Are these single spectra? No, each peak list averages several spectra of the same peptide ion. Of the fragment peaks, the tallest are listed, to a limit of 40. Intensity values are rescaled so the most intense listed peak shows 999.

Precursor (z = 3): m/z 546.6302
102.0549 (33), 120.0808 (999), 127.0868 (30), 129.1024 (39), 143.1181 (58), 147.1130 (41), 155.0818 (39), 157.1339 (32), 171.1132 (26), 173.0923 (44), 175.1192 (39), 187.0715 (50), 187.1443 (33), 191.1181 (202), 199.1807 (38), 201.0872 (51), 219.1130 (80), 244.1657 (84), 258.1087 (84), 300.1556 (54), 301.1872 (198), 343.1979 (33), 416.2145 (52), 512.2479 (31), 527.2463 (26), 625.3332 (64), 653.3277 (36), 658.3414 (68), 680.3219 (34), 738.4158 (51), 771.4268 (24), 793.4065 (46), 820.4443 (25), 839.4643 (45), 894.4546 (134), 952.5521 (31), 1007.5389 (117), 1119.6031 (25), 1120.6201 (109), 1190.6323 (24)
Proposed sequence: FAEGILLTLIEDGPK, carrying a sodium ion in place of a proton (+21.982 Da) at an undetermined site [secure]
Annotation: {"102.0549": "E immonium", "120.0808": "F immonium", "127.0868": "int(GP-CO)", "129.1024": "y1-H2O", "143.1181": "int(GI-CO)", "147.1130": "y1", "155.0818": "int(GP)", "171.1132": "int(GI)", "173.0923": "int(AE-CO)", "187.0715": "int(EG)", "191.1181": "a2", "201.0872": "int(AE)", "219.1130": "b2", "244.1657": "y2", "258.1087": "int(AEG)", "300.1556": "int(EGI)", "301.1872": "y3", "416.2145": "y4", "680.3219": "y6", "793.4065": "y7", "894.4546": "y8", "1007.5389": "y9", "1120.6201": "y10"}

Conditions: Origin (species): Escherichia coli. Acquired with HCD fragmentation.